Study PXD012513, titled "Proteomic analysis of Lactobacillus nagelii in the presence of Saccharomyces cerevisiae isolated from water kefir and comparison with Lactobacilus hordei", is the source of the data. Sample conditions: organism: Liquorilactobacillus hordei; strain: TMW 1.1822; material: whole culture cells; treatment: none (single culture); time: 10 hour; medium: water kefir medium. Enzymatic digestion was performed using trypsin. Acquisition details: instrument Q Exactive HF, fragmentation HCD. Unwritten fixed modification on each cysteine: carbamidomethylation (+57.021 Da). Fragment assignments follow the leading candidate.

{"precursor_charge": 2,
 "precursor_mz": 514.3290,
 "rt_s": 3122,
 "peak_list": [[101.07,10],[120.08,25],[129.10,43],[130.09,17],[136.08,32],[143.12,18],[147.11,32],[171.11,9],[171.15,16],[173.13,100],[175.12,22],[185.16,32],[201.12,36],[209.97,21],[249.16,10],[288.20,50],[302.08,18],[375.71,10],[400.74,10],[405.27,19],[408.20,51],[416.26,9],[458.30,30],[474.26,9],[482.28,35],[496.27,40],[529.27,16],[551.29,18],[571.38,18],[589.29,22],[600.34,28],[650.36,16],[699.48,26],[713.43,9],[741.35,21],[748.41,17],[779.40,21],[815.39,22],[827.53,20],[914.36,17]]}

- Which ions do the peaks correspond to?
  147.11 → y1
458.30 → y4
571.38 → y5
699.48 → y6
827.53 → y7
201.12 → b2
129.10 → y1-H2O
130.09 → y1-NH3
405.27 → y7-H2O(2+)
173.13 → a2
101.07 → imm. Q

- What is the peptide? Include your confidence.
  SLQKLPTLK (confidence 99%)